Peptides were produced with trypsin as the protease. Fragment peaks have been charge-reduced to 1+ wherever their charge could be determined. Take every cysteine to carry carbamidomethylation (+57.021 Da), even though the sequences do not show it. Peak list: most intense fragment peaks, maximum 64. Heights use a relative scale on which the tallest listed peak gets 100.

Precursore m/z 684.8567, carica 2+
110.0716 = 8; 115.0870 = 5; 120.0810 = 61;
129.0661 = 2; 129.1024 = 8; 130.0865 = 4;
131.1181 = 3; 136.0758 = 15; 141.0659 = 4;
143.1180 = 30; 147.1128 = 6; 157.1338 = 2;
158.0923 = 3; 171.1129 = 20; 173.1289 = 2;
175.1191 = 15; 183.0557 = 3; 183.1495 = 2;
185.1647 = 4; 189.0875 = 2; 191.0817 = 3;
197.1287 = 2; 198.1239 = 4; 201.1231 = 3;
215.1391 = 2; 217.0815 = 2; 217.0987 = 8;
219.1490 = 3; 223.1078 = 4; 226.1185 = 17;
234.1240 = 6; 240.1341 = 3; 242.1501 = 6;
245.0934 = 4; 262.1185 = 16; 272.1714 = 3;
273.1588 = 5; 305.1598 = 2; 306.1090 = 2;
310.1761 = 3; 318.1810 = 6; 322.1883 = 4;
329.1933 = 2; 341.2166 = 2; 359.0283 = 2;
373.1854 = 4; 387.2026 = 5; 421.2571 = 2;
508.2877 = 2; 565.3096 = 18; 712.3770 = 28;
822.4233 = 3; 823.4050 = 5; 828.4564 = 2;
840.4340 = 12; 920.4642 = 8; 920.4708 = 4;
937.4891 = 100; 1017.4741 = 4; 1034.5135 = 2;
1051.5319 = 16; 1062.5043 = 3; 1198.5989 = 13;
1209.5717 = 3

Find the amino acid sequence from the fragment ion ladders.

The precursor at m/z 684.8567 with charge 2+ has a neutral mass of 1367.699 Da.

From the C-terminus, the y series, with water plus one proton (19.018) as its origin:
y1 175.1191: +156.1013 = R
y2 322.1883: +147.0692 = F
y3 421.2571: +99.0688 = V
y4 508.2877: +87.0306 = S
y5 565.3096: +57.0219 = G
y6 712.3770: +147.0674 = F
y7 840.4340: +128.0570 = Q
y8 937.4891: +97.0551 = P
y9 1051.5319: +114.0428 = N
y10 1198.5989: +147.0670 = F
From the last y ion to the whole peptide (MH+): 170.11 = possibly A + V, or G + L/I (order not shown)

b ions: N-terminus first, starting mass one proton (1.007):
b2 171.1129: +170.1056 = possibly A + V, or G + L/I (order not shown)
b3 318.1810: +147.0681 = F

Reading, N- to C-terminus: <170.1056>FNPQFGSVFR (unresolved stretches are given as masses).

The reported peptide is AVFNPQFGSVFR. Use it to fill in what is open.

170.1056 = AV (calculated 170.106)
The peptide's calculated mass is 1367.699 Da.

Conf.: 0.99
Fragment assignments:
m/z 120.0810: immonium F
m/z 143.1180: a2
m/z 158.0923: y1-NH3
m/z 171.1129: b2
m/z 175.1191: y1
m/z 198.1239: internal PQ-CO
m/z 226.1185: internal PQ
m/z 234.1240: internal FN-CO
m/z 262.1185: internal FN
m/z 305.1598: y2-NH3
m/z 318.1810: b3
m/z 322.1883: y2
m/z 373.1854: internal PQF
m/z 421.2571: y3
m/z 508.2877: y4
m/z 565.3096: y5
m/z 712.3770: y6
m/z 822.4233: y7-H2O
m/z 823.4050: y7-NH3
m/z 840.4340: y7
m/z 920.4642: y8-NH3
m/z 937.4891: y8
m/z 1034.5135: y9-NH3
m/z 1051.5319: y9
m/z 1198.5989: y10